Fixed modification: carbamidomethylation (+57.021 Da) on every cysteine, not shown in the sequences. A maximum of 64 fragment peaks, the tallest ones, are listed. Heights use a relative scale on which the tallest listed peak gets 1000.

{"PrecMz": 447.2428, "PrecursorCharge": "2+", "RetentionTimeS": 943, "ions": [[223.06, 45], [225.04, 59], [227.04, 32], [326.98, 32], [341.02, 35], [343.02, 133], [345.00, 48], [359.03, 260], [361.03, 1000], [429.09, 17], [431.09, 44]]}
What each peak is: no ion series assigned
Suggested sequence: unidentified
Precursor neutral mass: 892.471 Da

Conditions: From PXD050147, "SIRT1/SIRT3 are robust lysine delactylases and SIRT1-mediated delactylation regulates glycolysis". The sample was taken from Homo sapiens. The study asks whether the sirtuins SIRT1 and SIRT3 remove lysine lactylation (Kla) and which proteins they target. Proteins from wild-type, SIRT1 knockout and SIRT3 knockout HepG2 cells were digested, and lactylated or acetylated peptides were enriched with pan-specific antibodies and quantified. Sample conditions: strain: HepG2; material: cells; health: hepatoblastoma; genotype: SIRT1 knockout; extract: lysine lactylation peptide enrichment (pan anti-Kla). The proteins underwent trypsin digestion. These are HCD spectra acquired on Q Exactive HF.